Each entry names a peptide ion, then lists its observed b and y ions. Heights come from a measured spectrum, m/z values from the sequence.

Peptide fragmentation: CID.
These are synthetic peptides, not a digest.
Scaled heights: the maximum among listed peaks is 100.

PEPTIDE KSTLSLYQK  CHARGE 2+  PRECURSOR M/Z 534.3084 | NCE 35
(216.134,3) = b(2);
(259.153,1) = b(5)²⁺;
(275.171,4) = y(2);
(276.163,1) = y(4)²⁺;
(317.182,1) = b(3);
(319.679,1) = y(5)²⁺;
(376.221,1) = y(6)²⁺;
(397.226,1) = b(7)²⁺;
(426.745,1) = y(7)²⁺;
(430.266,4) = b(4);
(438.235,10) = y(3);
(461.256,1) = b(8)²⁺;
(470.261,1) = y(8)²⁺;
(517.298,8) = b(5);
(551.319,6) = y(4);
(630.382,10) = b(6);
(638.351,24) = y(5);
(751.435,13) = y(6);
(793.445,13) = b(7);
(852.483,35) = y(7);
(921.504,28) = b(8);
(939.515,100) = y(8)

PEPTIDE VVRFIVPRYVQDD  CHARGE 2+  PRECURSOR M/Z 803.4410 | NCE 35
(249.072,1) = y(2);
(355.245,6) = b(3);
(357.737,1) = b(6)²⁺;
(377.130,1) = y(3);
(398.185,1) = y(6)²⁺;
(406.263,1) = b(7)²⁺;
(476.199,1) = y(4);
(484.314,5) = b(8)²⁺;
(502.314,2) = b(4);
(552.788,1) = y(9)²⁺;
(565.845,1) = b(9)²⁺;
(615.380,7) = b(10)²⁺;
(615.398,7) = b(5);
(626.322,1) = y(10)²⁺;
(639.262,1) = y(5);
(679.409,10) = b(11)²⁺;
(704.373,4) = y(11)²⁺;
(714.466,22) = b(6);
(736.922,100) = b(12)²⁺;
(753.907,2) = y(12)²⁺;
(795.363,6) = y(6);
(811.519,1) = b(7);
(892.416,16) = y(7);
(967.620,1) = b(8);
(991.484,9) = y(8);
(1104.568,8) = y(9);
(1130.683,1) = b(9);
(1229.752,1) = b(10);
(1251.637,15) = y(10);
(1357.810,1) = b(11);
(1407.738,1) = y(11)

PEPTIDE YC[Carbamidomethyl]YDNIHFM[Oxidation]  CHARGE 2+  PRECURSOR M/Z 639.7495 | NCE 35
(282.136,1) = y(4)²⁺;
(313.122,5) = y(2);
(324.101,33) = b(2);
(339.157,1) = y(5)²⁺;
(450.181,18) = y(3);
(478.203,1) = y(7)²⁺;
(483.692,1) = b(7)²⁺;
(487.165,4) = b(3);
(557.227,1) = b(8)²⁺;
(558.218,21) = y(8)²⁺;
(563.265,7) = y(4);
(602.192,5) = b(4);
(677.308,10) = y(5);
(716.234,2) = b(5);
(792.334,26) = y(6);
(829.319,5) = b(6);
(955.398,100) = y(7);
(966.377,5) = b(7);
(1113.446,3) = b(8);
(1115.428,3) = y(8)

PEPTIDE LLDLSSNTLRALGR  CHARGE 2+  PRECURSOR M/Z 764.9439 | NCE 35
(227.175,1) = b(2);
(232.140,1) = y(2);
(342.202,7) = b(3);
(345.224,1) = y(3);
(393.751,1) = y(7)²⁺;
(416.262,5) = y(4);
(455.286,1) = b(4);
(494.288,3) = y(9)²⁺;
(537.804,3) = y(10)²⁺;
(542.318,1) = b(5);
(557.317,1) = b(10)²⁺;
(572.363,3) = y(5);
(592.835,1) = b(11)²⁺;
(594.346,100) = y(11)²⁺;
(629.350,5) = b(6);
(649.377,1) = b(12)²⁺;
(651.860,10) = y(12)²⁺;
(677.888,1) = b(13)²⁺;
(685.447,2) = y(6);
(708.402,6) = y(13)²⁺;
(743.393,9) = b(7);
(786.494,1) = y(7);
(844.441,1) = b(8);
(900.537,1) = y(8);
(957.525,1) = b(9);
(987.569,1) = y(9);
(1074.601,1) = y(10);
(1113.626,3) = b(10);
(1184.663,2) = b(11);
(1187.686,1) = y(11);
(1297.747,2) = b(12);
(1302.712,1) = y(12);
(1354.769,4) = b(13)

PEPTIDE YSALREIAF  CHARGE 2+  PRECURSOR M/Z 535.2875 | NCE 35
(166.086,33) = y(1);
(237.123,47) = y(2);
(251.103,12) = b(2);
(296.166,2) = b(5)²⁺;
(318.179,1) = y(5)²⁺;
(322.140,5) = b(3);
(350.207,2) = y(3);
(360.687,1) = b(6)²⁺;
(374.721,1) = y(6)²⁺;
(410.240,4) = y(7)²⁺;
(417.229,8) = b(7)²⁺;
(435.224,6) = b(4);
(452.748,45) = b(8)²⁺;
(453.756,2) = y(8)²⁺;
(479.250,3) = y(4);
(591.325,8) = b(5);
(635.351,16) = y(5);
(720.367,9) = b(6);
(748.435,13) = y(6);
(819.472,36) = y(7);
(833.452,100) = b(7);
(904.489,86) = b(8);
(906.504,8) = y(8)

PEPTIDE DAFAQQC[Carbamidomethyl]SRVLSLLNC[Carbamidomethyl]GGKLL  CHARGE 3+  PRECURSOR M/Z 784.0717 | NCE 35
(244.166,1) = y(5)²⁺;
(245.186,2) = y(2);
(324.181,1) = y(6)²⁺;
(334.140,1) = b(3);
(373.281,1) = y(3);
(381.202,1) = y(7)²⁺;
(405.177,1) = b(4);
(430.302,1) = y(4);
(437.744,1) = y(8)²⁺;
(487.324,1) = y(5);
(494.286,1) = y(9)²⁺;
(532.733,1) = b(9)²⁺;
(582.267,3) = b(10)²⁺;
(594.344,1) = y(11)²⁺;
(638.809,3) = b(11)²⁺;
(647.354,2) = y(6);
(661.294,1) = b(6);
(682.325,5) = b(12)²⁺;
(721.929,2) = y(13)²⁺;
(738.867,7) = b(13)²⁺;
(761.397,5) = y(7);
(795.409,9) = b(14)²⁺;
(821.325,1) = b(7);
(845.461,1) = y(15)²⁺;
(852.430,4) = b(15)²⁺;
(874.482,2) = y(8);
(908.357,1) = b(8);
(909.490,1) = y(16)²⁺;
(932.446,3) = b(16)²⁺;
(960.956,2) = b(17)²⁺;
(973.519,1) = y(17)²⁺;
(987.566,1) = y(9);
(989.467,13) = b(18)²⁺;
(1009.038,1) = y(18)²⁺;
(1053.515,100) = b(19)²⁺;
(1064.458,1) = b(9);
(1074.598,1) = y(10);
(1082.572,1) = y(19)²⁺;
(1110.057,33) = b(20)²⁺;
(1163.526,1) = b(10);
(1187.682,1) = y(11);
(1276.610,2) = b(11);
(1286.750,1) = y(12);
(1363.642,1) = b(12);
(1442.851,1) = y(13);
(1476.726,2) = b(13);
(1589.810,1) = b(14);
(1703.853,1) = b(15)

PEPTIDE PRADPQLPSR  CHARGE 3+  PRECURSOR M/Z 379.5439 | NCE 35
(163.103,1) = b(3)²⁺;
(175.119,1) = y(1);
(180.106,16) = y(3)²⁺;
(220.616,10) = b(4)²⁺;
(236.648,6) = y(4)²⁺;
(254.161,1) = b(2);
(262.151,4) = y(2);
(269.143,2) = b(5)²⁺;
(325.198,2) = b(3);
(333.172,50) = b(6)²⁺;
(349.203,28) = y(6)²⁺;
(359.204,100) = y(3);
(389.714,92) = b(7)²⁺;
(406.717,1) = y(7)²⁺;
(438.240,1) = b(8)²⁺;
(440.225,17) = b(4);
(442.235,1) = y(8)²⁺;
(472.288,19) = y(4);
(520.286,1) = y(9)²⁺;
(537.278,1) = b(5);
(600.346,1) = y(5);
(665.337,18) = b(6);
(697.399,1) = y(6);
(778.421,5) = b(7)

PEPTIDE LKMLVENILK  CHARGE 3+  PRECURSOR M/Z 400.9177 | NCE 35
(147.113,14) = y(1);
(187.117,1) = b(3)²⁺;
(187.144,1) = y(3)²⁺;
(242.186,14) = b(2);
(243.659,3) = b(4)²⁺;
(244.166,5) = y(4)²⁺;
(260.197,24) = y(2);
(293.193,34) = b(5)²⁺;
(308.687,11) = y(5)²⁺;
(358.221,44) = y(6)²⁺;
(373.227,19) = b(3);
(373.281,19) = y(3);
(414.736,5) = b(7)²⁺;
(414.763,5) = y(7)²⁺;
(471.278,10) = b(8)²⁺;
(480.283,17) = y(8)²⁺;
(486.311,25) = b(4);
(487.324,66) = y(4);
(527.820,3) = b(9)²⁺;
(544.331,48) = y(9)²⁺;
(585.379,20) = b(5);
(616.366,100) = y(5);
(714.422,5) = b(6);
(715.435,12) = y(6);
(828.465,6) = b(7);
(828.519,6) = y(7);
(941.549,3) = b(8);
(959.559,1) = y(8)